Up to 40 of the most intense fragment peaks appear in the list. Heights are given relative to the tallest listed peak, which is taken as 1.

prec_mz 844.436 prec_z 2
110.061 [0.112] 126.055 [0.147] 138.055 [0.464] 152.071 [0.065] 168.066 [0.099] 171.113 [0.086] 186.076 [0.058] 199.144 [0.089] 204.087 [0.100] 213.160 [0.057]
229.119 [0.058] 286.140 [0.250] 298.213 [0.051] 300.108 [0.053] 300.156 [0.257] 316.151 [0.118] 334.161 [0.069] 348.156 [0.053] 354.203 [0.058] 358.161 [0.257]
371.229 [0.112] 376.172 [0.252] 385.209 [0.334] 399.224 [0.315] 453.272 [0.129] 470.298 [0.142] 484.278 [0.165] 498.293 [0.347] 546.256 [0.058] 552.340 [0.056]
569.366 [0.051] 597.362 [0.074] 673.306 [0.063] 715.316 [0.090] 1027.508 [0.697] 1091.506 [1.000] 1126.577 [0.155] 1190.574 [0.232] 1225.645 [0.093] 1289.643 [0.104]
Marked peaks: 1091.506 = y9, 546.256 = y9^2+, 1190.574 = y10, 1289.643 = y11, 171.113 = b2, 300.156 = b3, 399.224 = b4, 498.293 = b5, 597.362 = b6, 1027.508 = y9-CH4SO, 1126.577 = y10-CH4SO, 1225.645 = y11-CH4SO, 371.229 = a4, 470.298 = a5, 569.366 = a6, 286.140 = GEV internal, 298.213 = VVV internal, 358.161 = EEV internal, 385.209 = GEVV internal
Suggested sequence: IGEVVVPSEEVVEM[Oxidation]R
Conf.: 0.90
PTMs: oxidation on M14
Intensity explained: 66%
From protein: Transcription termination/antitermination protein NusG (nusG, A0A2S6F5I9)
Residues: 42-56
Species: Legionella pneumophila
Stretches of unproven order: I1-G2, P7-R15

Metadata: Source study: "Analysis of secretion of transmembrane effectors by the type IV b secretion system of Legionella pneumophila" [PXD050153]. The sample analysed here came from Legionella pneumophila. Protease for the digest: trypsin. MS instrument: Q Exactive | fragmentation: HCD.